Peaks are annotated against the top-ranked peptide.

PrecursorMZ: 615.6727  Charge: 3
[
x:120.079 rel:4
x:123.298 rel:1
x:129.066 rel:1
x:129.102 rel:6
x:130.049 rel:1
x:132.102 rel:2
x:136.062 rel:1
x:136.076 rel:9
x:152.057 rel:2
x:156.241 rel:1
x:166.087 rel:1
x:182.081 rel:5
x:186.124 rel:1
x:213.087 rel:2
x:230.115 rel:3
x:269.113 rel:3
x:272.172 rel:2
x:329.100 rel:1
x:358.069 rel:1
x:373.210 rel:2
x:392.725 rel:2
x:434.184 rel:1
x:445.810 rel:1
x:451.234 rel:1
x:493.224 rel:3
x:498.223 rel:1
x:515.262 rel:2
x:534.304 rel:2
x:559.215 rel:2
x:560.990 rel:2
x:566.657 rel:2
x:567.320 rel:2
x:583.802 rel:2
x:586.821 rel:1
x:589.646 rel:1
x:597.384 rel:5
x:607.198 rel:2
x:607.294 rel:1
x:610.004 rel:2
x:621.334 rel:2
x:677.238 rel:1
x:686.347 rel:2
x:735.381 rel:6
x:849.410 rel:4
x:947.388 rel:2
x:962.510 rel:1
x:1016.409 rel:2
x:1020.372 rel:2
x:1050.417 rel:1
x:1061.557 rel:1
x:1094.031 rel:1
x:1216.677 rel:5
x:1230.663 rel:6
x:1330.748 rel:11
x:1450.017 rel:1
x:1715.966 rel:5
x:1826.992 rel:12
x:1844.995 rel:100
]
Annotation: 686.347 is y6; 849.410 is y7 +Y; 962.510 is y8 +L; 1061.557 is y9 +V; 1330.748 is y11 +LR; 230.115 is b2 +QT; 515.262 is b4 +RE; 392.725 is b6^2+ +LR; 1216.677 is b10; 130.049 is y1-H2O; 213.087 is b2-NH3; 498.223 is b4-NH3; 610.004 is precursor-NH3^3+; 1844.995 is precursor; 136.076 is Y immonium
Putative peptide: QTRELRVLYGPRLDE (99%)
Elemental formula: C80H133N25O25; Calculated monoisotopic mass: 1843.9904 Da; Error: +3.2 ppm; Cleavages seen: 7 of 14; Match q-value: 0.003; From protein: Intercellular adhesion molecule 1 (ICAM1, P05362); Species: Homo sapiens; Neutral mass: 1843.996 Da; Residues whose order the peaks leave open: Q1-T2, R3-E4, L5-R6, P11-E15

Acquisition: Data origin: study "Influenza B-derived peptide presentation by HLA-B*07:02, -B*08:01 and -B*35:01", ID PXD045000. Organism of origin: Homo sapiens. Recorded for this sample: strain: C1R.B*35:01; material: B-lymphoblastoid cells; genotype: transfected with HLA-B*35:01; treatment: uninfected; extract: HLA class I peptides immunopurified with W6/32 antibody; fraction: pool 9. No protease was added before measurement. MS/MS acquired on Q Exactive.